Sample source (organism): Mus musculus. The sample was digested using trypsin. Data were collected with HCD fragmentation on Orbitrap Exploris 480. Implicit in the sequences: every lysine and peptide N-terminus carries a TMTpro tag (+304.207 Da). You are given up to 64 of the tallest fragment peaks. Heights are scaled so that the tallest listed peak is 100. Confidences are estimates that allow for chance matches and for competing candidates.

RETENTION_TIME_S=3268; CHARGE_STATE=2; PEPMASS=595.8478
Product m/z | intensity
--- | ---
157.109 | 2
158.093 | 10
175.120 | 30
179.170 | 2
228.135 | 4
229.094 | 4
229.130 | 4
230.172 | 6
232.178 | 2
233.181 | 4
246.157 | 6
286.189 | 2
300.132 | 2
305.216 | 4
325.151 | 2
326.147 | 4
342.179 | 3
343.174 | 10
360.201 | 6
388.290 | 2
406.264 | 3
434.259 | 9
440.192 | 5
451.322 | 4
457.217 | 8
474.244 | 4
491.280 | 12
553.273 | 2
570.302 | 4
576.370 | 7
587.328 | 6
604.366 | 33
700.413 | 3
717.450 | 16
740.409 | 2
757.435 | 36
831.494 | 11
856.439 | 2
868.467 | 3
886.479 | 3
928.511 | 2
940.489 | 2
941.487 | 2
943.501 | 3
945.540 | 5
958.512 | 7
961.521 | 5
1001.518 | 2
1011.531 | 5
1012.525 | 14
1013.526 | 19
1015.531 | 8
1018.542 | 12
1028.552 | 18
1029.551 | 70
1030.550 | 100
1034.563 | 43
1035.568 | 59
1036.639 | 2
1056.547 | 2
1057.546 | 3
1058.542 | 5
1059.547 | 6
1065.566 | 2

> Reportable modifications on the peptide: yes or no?
No reportable modification.

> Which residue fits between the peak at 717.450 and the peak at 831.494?
The residue mass of asparagine (N) is 114.043, which matches the gap of 114.044.

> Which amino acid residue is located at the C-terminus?
R, that is, arginine.

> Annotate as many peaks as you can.
175.12 → y1 +R
246.16 → y2 +A
360.20 → y3 +N
474.24 → y4 +N
587.33 → y5 +L
700.41 → y6 +L
757.44 → y7 +G
434.26 → b1 +E
491.28 → b2 +G
604.37 → b3 +L
717.45 → b4 +L
831.49 → b5 +N
945.54 → b6 +N
157.11 → y1-H2O
158.09 → y1-NH3
229.13 → y2-NH3
343.17 → y3-NH3
457.22 → y4-NH3
570.30 → y5-NH3
740.41 → y7-NH3
928.51 → b6-NH3
406.26 → a1
576.37 → a3
300.13 → internal NNA
342.18 → internal LNN
305.22 → cleaved tag

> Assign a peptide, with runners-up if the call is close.
EGLLNNAR, 0.99

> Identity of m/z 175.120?
m/z 175.120 represents y1, namely the last residue (R), charge 1+.

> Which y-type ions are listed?
y1, y2, y3, y4, y5, y6 and y7.